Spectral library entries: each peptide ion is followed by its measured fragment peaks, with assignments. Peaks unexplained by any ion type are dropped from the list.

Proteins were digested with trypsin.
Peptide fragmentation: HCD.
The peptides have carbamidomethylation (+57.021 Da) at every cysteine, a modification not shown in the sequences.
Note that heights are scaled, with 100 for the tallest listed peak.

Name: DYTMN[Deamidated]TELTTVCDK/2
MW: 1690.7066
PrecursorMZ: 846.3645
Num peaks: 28
129.102 9 y1-H2O
136.076 18 Imm-Y
147.113 10 y1
173.129 4 int. TV-CO
201.123 5 int. TV
205.101 15 int. TM-CO
233.094 10 int. TM
251.103 100 a2
262.140 11 y2
265.118 5 int. YT
279.098 49 b2
346.126 6 int. N[Deamidated]TE
362.135 47 b3-H2O
380.146 42 b3
404.159 5 y3-H2O
422.170 56 y3
459.210 6 int. N[Deamidated]TEL
521.239 21 y4
622.287 23 y5
656.799 5 y11²⁺
723.337 28 y6
836.419 19 y7
947.447 5 y8-H2O
965.456 18 y8
1066.518 13 y9
1181.534 53 y10
1312.584 18 y11
1413.636 8 y12
P(correct): 0.99